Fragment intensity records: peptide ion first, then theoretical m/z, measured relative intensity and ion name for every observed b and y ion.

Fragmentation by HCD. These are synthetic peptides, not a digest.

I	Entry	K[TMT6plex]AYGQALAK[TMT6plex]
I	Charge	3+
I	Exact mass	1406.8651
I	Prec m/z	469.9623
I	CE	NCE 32
ProductMz	Intensity [%]	label
376.28	48	y1
424.75	13	b6^2+
429.30	33	b2
447.31	100	y2
560.40	43	y3
592.37	21	b3
631.43	23	y4
649.39	15	b4
777.45	9	b5
848.48	9	b6
END

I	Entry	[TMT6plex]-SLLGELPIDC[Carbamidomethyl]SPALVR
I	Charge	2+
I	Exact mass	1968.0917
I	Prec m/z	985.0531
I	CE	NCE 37
ProductMz	Intensity [%]	label
175.12	34	y1
274.19	5	y2
317.20	58	b1
387.27	4	y3
430.29	70	b2
458.31	2	y4
543.37	46	b3
555.36	16	y5
564.30	1	y10^2+
600.39	25	b4
642.39	8	y6
729.43	100	b5
802.42	92	y7
842.52	66	b6
917.45	9	y8
939.57	5	b7
1030.54	3	y9
1052.66	6	b8
1127.59	56	y10
1167.68	15	b9
1240.67	18	y11
1327.71	2	b10
1369.71	5	y12
1414.74	4	b11
1426.74	25	y13
1539.82	12	y14
1582.83	1	b13
1652.90	5	y15
1794.99	3	b15
END

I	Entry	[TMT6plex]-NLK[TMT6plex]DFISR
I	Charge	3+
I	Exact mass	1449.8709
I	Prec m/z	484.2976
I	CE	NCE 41
ProductMz	Intensity [%]	label
175.12	33	y1
262.15	7	y2
344.21	20	b1
375.24	5	y3
407.78	9	b3^2+
457.30	12	b2
465.29	100	b4^2+
497.80	4	y6^2+
522.30	58	y4
538.83	30	b5^2+
554.34	9	y7^2+
637.33	13	y5
END

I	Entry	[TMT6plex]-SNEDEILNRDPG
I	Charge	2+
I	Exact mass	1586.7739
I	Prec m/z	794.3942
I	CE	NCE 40
ProductMz	Intensity [%]	label
173.09	44	y2
288.12	8	y3
317.20	20	b1
431.25	11	b2
444.22	8	y4
558.26	7	y5
560.29	18	b3
650.84	11	b9^2+
671.35	9	y6
675.31	70	b4
708.35	33	b10^2+
784.43	15	y7
804.36	100	b5
913.47	34	y8
917.44	42	b6
1028.50	9	y9
1030.53	15	b7
1144.57	10	b8
1157.54	3	y10
1271.59	6	y11
END

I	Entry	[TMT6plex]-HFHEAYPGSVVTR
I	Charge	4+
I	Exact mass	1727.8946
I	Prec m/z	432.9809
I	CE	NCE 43
ProductMz	Intensity [%]	label
175.12	45	y1
257.65	1	b2^2+
276.17	33	y2
326.18	61	b3^2+
358.21	5	y7^2+
367.23	46	b1
375.24	66	y3
390.20	5	b8^3+
390.70	100	b4^2+
426.22	76	b5^2+
474.30	12	y4
507.75	3	b6^2+
514.30	49	b2
561.34	9	y5
618.36	6	y6
651.36	12	b3
780.40	9	b4
851.44	6	b5
1014.50	1	b6
END

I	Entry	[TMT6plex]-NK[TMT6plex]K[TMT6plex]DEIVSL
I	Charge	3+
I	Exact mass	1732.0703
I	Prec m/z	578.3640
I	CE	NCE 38
ProductMz	Intensity [%]	label
132.10	33	y1
219.13	79	y2
318.20	3	y3
344.21	6	b1
351.24	6	b2^2+
587.38	48	b4^2+
651.90	100	b5^2+
695.44	9	y8^2+
708.44	70	b6^2+
757.98	36	b7^2+
801.50	9	b8^2+
END

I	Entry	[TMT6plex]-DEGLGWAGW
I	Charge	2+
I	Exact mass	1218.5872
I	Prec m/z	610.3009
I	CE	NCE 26
ProductMz	Intensity [%]	label
205.10	52	y1
262.12	68	y2
333.16	13	y3
531.26	6	b3
644.35	39	b4
701.37	56	b5
887.45	69	b6
958.48	100	b7
1015.50	67	b8
END

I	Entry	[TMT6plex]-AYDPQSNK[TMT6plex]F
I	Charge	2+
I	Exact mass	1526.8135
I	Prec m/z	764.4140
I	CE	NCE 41
ProductMz	Intensity [%]	label
301.21	28	b1
464.27	13	b2
523.34	8	y2
579.30	100	b3
637.39	10	y3
676.35	3	b4
681.87	2	b8^2+
724.42	17	y4
804.41	6	b5
852.48	4	y5
891.44	2	b6
949.53	56	y6
1005.48	4	b7
1064.56	4	y7
1227.62	3	y8
END

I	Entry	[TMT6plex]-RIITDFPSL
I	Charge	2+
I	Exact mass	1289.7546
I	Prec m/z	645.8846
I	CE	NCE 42
ProductMz	Intensity [%]	label
132.10	3	y1
219.13	10	y2
316.19	15	y3
357.25	4	b4^2+
386.27	10	b1
414.76	100	b5^2+
488.29	6	b6^2+
499.36	2	b2
536.82	4	b7^2+
612.44	1	b3
713.49	3	b4
828.51	51	b5
975.58	5	b6
END

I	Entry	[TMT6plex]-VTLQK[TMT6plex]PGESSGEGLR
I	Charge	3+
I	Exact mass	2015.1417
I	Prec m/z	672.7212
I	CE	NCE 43
ProductMz	Intensity [%]	label
173.12	1	y3^2+
175.12	100	y1
266.15	1	y5^2+
288.20	5	y2
329.24	71	b1
345.22	56	y3
430.29	45	b2
474.27	2	y4
494.74	1	y10^2+
514.85	32	b5^2+
531.29	7	y5
543.37	21	b3
618.32	5	y6
656.41	7	b8^2+
671.43	20	b4
673.37	13	y11^2+
699.92	3	b9^2+
705.35	20	y7
737.40	3	y12^2+
743.44	3	b10^2+
771.95	4	b11^2+
793.94	3	y13^2+
834.40	3	y8
836.47	4	b12^2+
844.46	6	y14^2+
864.98	4	b13^2+
891.42	8	y9
921.52	3	b14^2+
988.47	48	y10
1345.73	2	y11
END

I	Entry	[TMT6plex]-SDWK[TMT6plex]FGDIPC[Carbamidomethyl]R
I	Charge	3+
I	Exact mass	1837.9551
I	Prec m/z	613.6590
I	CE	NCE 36
ProductMz	Intensity [%]	label
175.12	16	y1
317.20	4	b1
432.23	26	b2
488.29	9	b4^2+
545.29	59	y4
561.82	4	b5^2+
590.33	3	b6^2+
611.33	3	y8^2+
618.31	2	b3
647.85	100	b7^2+
660.31	1	y5
704.39	40	b8^2+
717.33	4	y6
752.91	1	b9^2+
761.89	4	y10^2+
832.93	7	b10^2+
864.40	6	y7
1294.68	1	b7
END

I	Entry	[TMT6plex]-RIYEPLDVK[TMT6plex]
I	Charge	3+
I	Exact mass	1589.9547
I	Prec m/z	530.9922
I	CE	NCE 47
ProductMz	Intensity [%]	label
193.64	58	b1^2+
250.18	12	b2^2+
331.71	19	b3^2+
376.28	100	y1
386.27	37	b1
396.23	50	b4^2+
444.76	72	b5^2+
475.34	100	y2
499.36	8	b2
501.30	9	b6^2+
558.82	37	b7^2+
590.37	62	y3
608.35	5	b8^2+
662.42	10	b3
703.46	19	y4
791.46	22	b4
800.51	12	y5
888.51	3	b5
1001.60	3	b6
1116.63	14	b7
END